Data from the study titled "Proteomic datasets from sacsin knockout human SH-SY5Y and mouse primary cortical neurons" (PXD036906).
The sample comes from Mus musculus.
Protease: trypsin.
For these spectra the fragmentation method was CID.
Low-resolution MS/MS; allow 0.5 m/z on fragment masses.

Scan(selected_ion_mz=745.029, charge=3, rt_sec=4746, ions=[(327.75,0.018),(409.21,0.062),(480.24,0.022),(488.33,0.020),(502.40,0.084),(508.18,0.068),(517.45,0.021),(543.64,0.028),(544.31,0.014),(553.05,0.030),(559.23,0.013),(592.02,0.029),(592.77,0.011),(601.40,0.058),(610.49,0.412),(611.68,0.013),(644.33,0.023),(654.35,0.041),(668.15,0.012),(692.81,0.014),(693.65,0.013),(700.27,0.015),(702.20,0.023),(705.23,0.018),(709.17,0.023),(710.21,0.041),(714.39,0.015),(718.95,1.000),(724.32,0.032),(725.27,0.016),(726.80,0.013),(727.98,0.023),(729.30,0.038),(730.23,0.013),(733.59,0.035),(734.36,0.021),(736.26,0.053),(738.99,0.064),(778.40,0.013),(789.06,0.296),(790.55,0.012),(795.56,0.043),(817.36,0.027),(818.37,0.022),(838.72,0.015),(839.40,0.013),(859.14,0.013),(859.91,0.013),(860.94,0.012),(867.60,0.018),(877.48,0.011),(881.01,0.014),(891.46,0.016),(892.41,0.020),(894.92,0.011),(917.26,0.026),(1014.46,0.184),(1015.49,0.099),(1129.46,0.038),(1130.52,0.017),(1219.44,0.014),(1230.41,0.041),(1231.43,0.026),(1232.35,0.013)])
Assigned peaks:
644.33: y5
917.26: y8
1014.46: y9
508.18: y9++
1129.46: y10
1230.41: y11
654.35: b4
817.36: b5
409.21: b5++
502.40: b6++
610.49: b8++
702.20: b10++
795.56: b12++
601.40: b8-H2O++
738.99: precursor-H2O+++
1015.49: y9 iso1
1130.52: y10 iso1
1231.43: y11 iso1
Peptide matches:
1. (+229.16)-TADHYWTDPSADELVQR (prob. 99%)
Modifications: a TMT 6/10/11-plex tag on the N-terminus
Calculated monoisotopic mass: 2232.0650 Da
Matched intensity: 38%
Order not fixed by the main ion series: T1-H4, A11-D12, E13-R17